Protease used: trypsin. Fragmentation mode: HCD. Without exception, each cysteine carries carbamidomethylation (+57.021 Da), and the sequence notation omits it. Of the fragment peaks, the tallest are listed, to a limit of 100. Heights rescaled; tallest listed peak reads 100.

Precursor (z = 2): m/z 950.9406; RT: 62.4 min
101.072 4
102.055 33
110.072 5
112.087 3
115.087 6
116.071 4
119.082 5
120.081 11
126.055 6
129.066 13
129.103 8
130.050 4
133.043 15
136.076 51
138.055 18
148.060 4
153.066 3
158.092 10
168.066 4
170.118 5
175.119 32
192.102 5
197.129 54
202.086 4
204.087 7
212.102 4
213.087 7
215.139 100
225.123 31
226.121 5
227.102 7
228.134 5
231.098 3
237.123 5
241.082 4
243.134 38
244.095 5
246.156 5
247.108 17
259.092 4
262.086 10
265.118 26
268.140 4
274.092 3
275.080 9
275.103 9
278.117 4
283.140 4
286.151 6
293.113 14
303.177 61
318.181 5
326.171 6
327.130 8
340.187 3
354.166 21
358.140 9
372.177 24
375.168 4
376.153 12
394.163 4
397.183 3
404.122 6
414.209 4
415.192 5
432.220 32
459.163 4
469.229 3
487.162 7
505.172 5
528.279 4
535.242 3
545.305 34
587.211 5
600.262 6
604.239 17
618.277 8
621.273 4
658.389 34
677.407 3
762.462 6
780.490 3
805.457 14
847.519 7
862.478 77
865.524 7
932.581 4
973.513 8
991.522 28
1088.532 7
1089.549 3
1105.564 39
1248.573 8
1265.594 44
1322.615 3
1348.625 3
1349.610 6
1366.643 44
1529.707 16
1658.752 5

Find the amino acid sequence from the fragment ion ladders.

The 2+ precursor ion, m/z 950.9406, has neutral mass 1899.867 Da.

y series from the C-terminal end, starting value H2O + H+ (19.018):
y1 175.119: +156.101 = R
y2 246.156: +71.037 = A
y3 303.177: +57.021 = G
y4 432.220: +129.043 = E
y5 545.305: +113.085 = L/I
y6 658.389: +113.084 = L/I
y7 805.457: +147.068 = F
y8 862.478: +57.021 = G
y9 991.522: +129.044 = E
y10 1105.564: +114.042 = N
y11 1265.594: +160.030 = C(+57.02)
y12 1366.643: +101.049 = T
y13 1529.707: +163.064 = Y
y14 1658.752: +129.045 = E
Final y -> MH+: 242.12 = a gap that may be E + L/I, or K + N (this step gives no order)

From the N-terminus, the b series, with one proton (1.007) as its origin:
b2 243.134: +242.127 = a gap that may be E + L/I, or K + N (this step gives no order)
b3 372.177: +129.043 = E
b4 535.242: +163.065 = Y

Result: (242.127 Da)EYTCNEGFLLEGAR, incomplete where a mass is shown. L stands for leucine or isoleucine, which have the same mass.

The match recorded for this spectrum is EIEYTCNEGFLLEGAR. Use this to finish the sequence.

- EI: calculated 242.127, observed 242.127
The peptide's calculated mass is 1899.867 Da.

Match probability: 99%
Peak annotations: {"175.119": "y1", "246.156": "y2", "303.177": "y3", "432.220": "y4", "545.305": "y5", "658.389": "y6", "805.457": "y7", "862.478": "y8", "991.522": "y9", "1105.564": "y10", "1265.594": "y11", "1366.643": "y12", "1529.707": "y13", "1658.752": "y14", "243.134": "b2", "372.177": "b3", "535.242": "b4", "158.092": "y1-NH3", "286.151": "y3-NH3", "414.209": "y4-H2O", "415.192": "y4-NH3", "528.279": "y5-NH3", "973.513": "y9-H2O", "1088.532": "y10-NH3", "1248.573": "y11-NH3", "1348.625": "y12-H2O", "1349.610": "y12-NH3", "225.123": "b2-H2O", "354.166": "b3-H2O", "618.277": "b5-H2O", "102.055": "a1", "215.139": "a2", "101.072": "int. GA-CO", "129.066": "int. GA", "237.123": "int. YT-CO", "244.095": "int. NE", "247.108": "int. YT-H2O", "262.086": "int. TC", "265.118": "int. YT", "275.080": "int. CN", "275.103": "int. EY-H2O", "293.113": "int. EY", "318.181": "int. GFL", "376.153": "int. EYT-H2O", "394.163": "int. EYT", "404.122": "int. CNE", "505.172": "int. TCNE", "112.087": "imm. R-NH3", "120.081": "imm. F", "133.043": "imm. C(cam)", "136.076": "imm. Y"}